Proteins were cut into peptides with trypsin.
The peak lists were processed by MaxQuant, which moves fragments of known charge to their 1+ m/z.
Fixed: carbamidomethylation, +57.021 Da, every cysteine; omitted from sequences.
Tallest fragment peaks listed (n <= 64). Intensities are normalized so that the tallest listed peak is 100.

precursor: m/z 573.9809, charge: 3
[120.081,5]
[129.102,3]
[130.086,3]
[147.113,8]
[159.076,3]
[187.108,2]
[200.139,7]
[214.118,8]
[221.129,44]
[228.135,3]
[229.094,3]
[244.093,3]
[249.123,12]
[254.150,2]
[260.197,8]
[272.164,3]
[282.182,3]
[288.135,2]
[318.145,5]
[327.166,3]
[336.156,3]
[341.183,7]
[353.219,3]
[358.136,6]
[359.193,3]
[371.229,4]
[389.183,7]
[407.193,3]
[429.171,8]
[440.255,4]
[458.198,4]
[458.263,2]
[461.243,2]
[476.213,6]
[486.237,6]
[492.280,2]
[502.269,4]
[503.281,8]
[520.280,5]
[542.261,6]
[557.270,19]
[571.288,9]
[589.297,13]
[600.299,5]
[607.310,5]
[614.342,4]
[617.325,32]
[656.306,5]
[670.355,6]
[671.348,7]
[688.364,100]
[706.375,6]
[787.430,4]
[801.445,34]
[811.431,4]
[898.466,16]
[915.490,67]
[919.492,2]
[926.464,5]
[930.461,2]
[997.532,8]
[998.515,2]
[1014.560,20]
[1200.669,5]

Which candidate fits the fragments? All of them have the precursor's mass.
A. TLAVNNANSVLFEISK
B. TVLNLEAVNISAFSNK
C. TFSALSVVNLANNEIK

C fits best.

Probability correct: 0.99
Marked peaks:
120.081	Imm-F
129.102	y1-H2O
130.086	y1-NH3
147.113	y1
159.076	SA internal
187.108	SV internal
200.139	NL-CO internal
214.118	VN internal
221.129	a2
228.135	NL internal
229.094	NN internal
244.093	NE internal
249.123	b2
260.197	y2
318.145	b3-H2O
336.156	b3
358.136	NNE internal
359.193	SALS internal
371.229	y3-H2O
389.183	b4-H2O
407.193	b4
429.171	ANNE internal
492.280	a5
502.269	b5-H2O
503.281	y4
520.280	b5
589.297	b6-H2O
600.299	y5-NH3
607.310	b6
617.325	y5
670.355	y6-H2O
688.364	y6
706.375	b7
787.430	b8-H2O
801.445	y7
898.466	y8-NH3
915.490	y8
919.492	b9
997.532	y9-NH3
1014.560	y9
1200.669	y11